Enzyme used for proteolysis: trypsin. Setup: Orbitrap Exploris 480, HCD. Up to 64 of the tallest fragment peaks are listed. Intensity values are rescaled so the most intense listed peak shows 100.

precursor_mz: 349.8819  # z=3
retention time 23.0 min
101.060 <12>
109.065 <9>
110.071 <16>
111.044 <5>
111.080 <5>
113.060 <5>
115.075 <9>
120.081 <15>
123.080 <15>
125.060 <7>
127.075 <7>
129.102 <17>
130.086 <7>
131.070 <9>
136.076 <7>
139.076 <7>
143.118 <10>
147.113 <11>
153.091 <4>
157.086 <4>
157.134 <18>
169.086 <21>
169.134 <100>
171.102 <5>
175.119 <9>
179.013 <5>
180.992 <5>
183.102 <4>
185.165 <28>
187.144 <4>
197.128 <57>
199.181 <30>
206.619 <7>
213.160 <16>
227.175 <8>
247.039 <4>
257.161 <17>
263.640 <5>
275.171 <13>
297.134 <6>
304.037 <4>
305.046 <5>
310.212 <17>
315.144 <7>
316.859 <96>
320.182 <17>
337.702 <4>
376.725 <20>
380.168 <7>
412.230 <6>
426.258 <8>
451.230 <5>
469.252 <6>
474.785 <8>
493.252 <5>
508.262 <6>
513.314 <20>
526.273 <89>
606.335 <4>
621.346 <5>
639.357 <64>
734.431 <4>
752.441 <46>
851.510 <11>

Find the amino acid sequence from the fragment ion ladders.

The precursor m/z of 349.8819 at charge 3+ translates to a neutral mass of 1046.624 Da.

Take water plus a proton (19.018) as the start and read the y series from the C-terminus:
y1 147.113: +128.095 = K
y 275.171: +128.058 = a mass that would fit Q, or A + G
y 412.230: +137.059 = H
y 469.252: +57.022 = G
y 526.273: +57.021 = G
y 639.357: +113.084 = L/I
y 752.441: +113.084 = L/I
y 851.510: +99.069 = V
MH+ - last y ion: 196.12 = a mass that would fit P + V

Combined: {196.12}VLLGGH{128.058}K. These steps give only the mass of each gap. Leu and Ile weigh the same, so both are written L.

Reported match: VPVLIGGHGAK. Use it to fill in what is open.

VP accounts for the 196.12 gap (calc. 196.121).
GA accounts for the 128.058 gap (calc. 128.059).
Peptide mass: 1046.624 Da (calculated).

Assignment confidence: near certain
Fragment assignments: 147.113 (y1) | 275.171 (y3) | 412.230 (y4) | 206.619 (y4++) | 469.252 (y5) | 526.273 (y6) | 263.640 (y6++) | 639.357 (y7) | 320.182 (y7++) | 752.441 (y8) | 376.725 (y8++) | 851.510 (y9) | 426.258 (y9++) | 474.785 (y10++) | 316.859 (y10+++) | 197.128 (b2) | 129.102 (y1-H2O) | 130.086 (y1-NH3) | 257.161 (y3-H2O) | 169.134 (a2) | 185.165 (int. VL-CO) | 199.181 (int. LI-CO) | 213.160 (int. VL) | 227.175 (int. LI) | 310.212 (int. PVL) | 110.071 (immonium H)